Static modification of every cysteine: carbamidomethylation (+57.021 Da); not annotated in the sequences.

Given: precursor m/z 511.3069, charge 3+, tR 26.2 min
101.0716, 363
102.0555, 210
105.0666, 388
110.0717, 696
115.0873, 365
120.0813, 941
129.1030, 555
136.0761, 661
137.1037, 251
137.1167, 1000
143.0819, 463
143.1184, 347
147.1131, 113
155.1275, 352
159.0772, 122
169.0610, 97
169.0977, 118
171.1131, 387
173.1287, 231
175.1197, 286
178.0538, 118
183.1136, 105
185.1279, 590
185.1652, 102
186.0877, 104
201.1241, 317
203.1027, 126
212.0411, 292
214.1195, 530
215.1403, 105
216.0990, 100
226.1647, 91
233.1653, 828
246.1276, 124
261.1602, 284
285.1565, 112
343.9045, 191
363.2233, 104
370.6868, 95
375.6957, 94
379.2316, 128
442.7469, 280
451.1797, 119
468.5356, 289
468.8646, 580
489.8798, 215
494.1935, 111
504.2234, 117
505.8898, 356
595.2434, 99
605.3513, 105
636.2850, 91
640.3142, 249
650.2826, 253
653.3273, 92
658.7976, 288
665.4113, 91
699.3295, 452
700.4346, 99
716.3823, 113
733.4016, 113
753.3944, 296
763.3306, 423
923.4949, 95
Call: K[Label:13C(6)15N(2)]K[Label:13C(6)15N(2)]LDAQVQELHAK[Label:13C(6)15N(2)], likely, 70%
Peak assignments:
101.0716, 363 imm. Q
102.0555, 210 imm. E
105.0666, 388 none
110.0717, 696 imm. H
115.0873, 365 none
120.0813, 941 none
129.1030, 555 none
136.0761, 661 none
137.1037, 251 none
137.1167, 1000 b2 2+
143.0819, 463 none
143.1184, 347 none
147.1131, 113 none
155.1275, 352 y1
159.0772, 122 none
169.0610, 97 none
169.0977, 118 none
171.1131, 387 none
173.1287, 231 none
175.1197, 286 none
178.0538, 118 none
183.1136, 105 none
185.1279, 590 none
185.1652, 102 none
186.0877, 104 none
201.1241, 317 none
203.1027, 126 none
212.0411, 292 none
214.1195, 530 none
215.1403, 105 none
216.0990, 100 none
226.1647, 91 y2
233.1653, 828 none
246.1276, 124 none
261.1602, 284 none
285.1565, 112 none
343.9045, 191 none
363.2233, 104 y3
370.6868, 95 none
375.6957, 94 none
379.2316, 128 none
442.7469, 280 none
451.1797, 119 none
468.5356, 289 none
468.8646, 580 none
489.8798, 215 none
494.1935, 111 none
504.2234, 117 none
505.8898, 356 none
595.2434, 99 none
605.3513, 105 y5
636.2850, 91 none
640.3142, 249 none
650.2826, 253 none
653.3273, 92 none
658.7976, 288 none
665.4113, 91 none
699.3295, 452 none
700.4346, 99 b6
716.3823, 113 y6-NH3
733.4016, 113 none
753.3944, 296 none
763.3306, 423 none
923.4949, 95 none

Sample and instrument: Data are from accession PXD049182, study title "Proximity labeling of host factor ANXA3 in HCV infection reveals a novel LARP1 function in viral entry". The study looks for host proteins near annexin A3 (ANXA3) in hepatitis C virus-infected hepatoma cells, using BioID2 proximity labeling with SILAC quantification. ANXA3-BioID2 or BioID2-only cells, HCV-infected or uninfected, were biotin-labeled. Conditions of this sample: organism: Homo sapiens; hepatitis C virus; strain: Huh7.5; material: cell lysate streptavidin pull-down; extract: biotinylated proteins, streptavidin enrichment, in-gel trypsin digest. Proteins were cut into peptides with trypsin. Spectra from Q Exactive, fragmentation method HCD.